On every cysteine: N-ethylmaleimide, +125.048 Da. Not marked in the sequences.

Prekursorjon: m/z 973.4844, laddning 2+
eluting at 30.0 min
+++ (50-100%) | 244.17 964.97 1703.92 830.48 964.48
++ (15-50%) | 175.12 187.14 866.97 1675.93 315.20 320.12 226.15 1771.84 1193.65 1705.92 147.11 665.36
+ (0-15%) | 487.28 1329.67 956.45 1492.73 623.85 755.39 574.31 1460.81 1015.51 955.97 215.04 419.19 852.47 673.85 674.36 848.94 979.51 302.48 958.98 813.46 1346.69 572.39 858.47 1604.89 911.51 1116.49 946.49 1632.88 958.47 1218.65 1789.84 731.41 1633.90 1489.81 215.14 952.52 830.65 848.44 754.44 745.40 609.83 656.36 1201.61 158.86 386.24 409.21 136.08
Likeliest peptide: YSSVYGASVSDEELKRR
Confidence in the match: 0.90
PTMs: none | Theoretical neutral mass: 1944.9541 Da | Intensity explained: 41% | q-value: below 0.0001 | Order not fixed by the main ion series: Y1-S2, S3-V4, G6-A7, S8-D11, L14-R16
Peaks accounted for: 175.12 is y1; 572.39 is y4; 830.48 is y6; 1218.65 is y10; 609.83 is y10^2+; 1346.69 is y12; 673.85 is y12^2+; 755.39 is y13^2+; 848.44 is y15^2+; 1116.49 is b11; 1771.84 is b16; 813.46 is y6-NH3; 1015.51 is y8-NH3; 1201.61 is y10-NH3; 1329.67 is y12-NH3; 1492.73 is y13-NH3; 320.12 is b3-H2O; 419.19 is b4-H2O; 964.48 is p-H2O^2+; 964.97 is p-NH3^2+; 136.08 is Y immonium; 848.94 is y15^2+ M+1

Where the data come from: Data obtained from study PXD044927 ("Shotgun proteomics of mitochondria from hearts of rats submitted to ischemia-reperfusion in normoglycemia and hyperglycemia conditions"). The sample derives from Rattus norvegicus. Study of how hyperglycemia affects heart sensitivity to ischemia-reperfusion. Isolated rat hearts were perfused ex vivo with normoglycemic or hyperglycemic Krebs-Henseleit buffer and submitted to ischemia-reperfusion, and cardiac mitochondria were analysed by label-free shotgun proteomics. Sample conditions: material: cardiac mitochondria; treatment: ex vivo ischemia-reperfusion; medium: hyperglycemic Krebs-Henseleit buffer. Cleaved with trypsin. Acquisition instrument: Q Exactive HF.